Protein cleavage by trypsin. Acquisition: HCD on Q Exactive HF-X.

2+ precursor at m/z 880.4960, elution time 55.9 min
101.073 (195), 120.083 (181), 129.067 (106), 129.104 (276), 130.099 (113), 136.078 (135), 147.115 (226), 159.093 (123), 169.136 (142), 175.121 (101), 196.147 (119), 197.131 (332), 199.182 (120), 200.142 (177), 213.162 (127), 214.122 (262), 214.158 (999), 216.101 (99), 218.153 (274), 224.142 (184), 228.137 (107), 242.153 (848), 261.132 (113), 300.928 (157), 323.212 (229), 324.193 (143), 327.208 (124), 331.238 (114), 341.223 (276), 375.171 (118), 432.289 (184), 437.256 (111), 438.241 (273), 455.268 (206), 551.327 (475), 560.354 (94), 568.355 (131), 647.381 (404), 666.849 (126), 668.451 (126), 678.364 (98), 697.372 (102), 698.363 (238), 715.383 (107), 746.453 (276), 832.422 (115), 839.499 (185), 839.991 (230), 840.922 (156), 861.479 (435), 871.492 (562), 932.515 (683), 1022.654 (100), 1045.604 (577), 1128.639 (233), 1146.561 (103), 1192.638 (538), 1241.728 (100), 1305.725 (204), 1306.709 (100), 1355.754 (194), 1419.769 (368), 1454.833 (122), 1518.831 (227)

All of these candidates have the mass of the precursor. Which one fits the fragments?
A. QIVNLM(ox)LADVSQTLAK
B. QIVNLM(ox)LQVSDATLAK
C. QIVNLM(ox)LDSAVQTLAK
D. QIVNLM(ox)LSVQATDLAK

Option A, QIVNLM(ox)LADVSQTLAK.

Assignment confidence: very high
Labelled peaks: 147.115 = y1 +K, 218.153 = y2 +A, 331.238 = y3 +L, 432.289 = y4 +T, 647.381 = y6 +SQ, 746.453 = y7 +V, 861.479 = y8 +D, 932.515 = y9 +A, 1045.604 = y10 +L, 1192.638 = y11 +M(ox), 1305.725 = y12 +L, 1419.769 = y13 +N, 1518.831 = y14 +V, 242.153 = b2 +QI, 341.223 = b3 +V, 455.268 = b4 +N, 568.355 = b5 +L, 715.383 = b6 +M(ox), 129.104 = y1-H2O, 200.142 = y2-H2O, 1128.639 = y11-CH4SO, 1241.728 = y12-CH4SO, 1454.833 = y14-CH4SO, 224.142 = b2-H2O, 323.212 = b3-H2O, 324.193 = b3-NH3, 437.256 = b4-H2O, 438.241 = b4-NH3, 551.327 = b5-NH3, 697.372 = b6-H2O, 698.363 = b6-NH3, 101.073 = a1, 214.158 = a2, 871.492 = p-H2O++, 213.162 = internal IV, 214.122 = internal VN, 216.101 = internal SQ, 228.137 = internal NL, 261.132 = internal LM(ox), 327.208 = internal IVN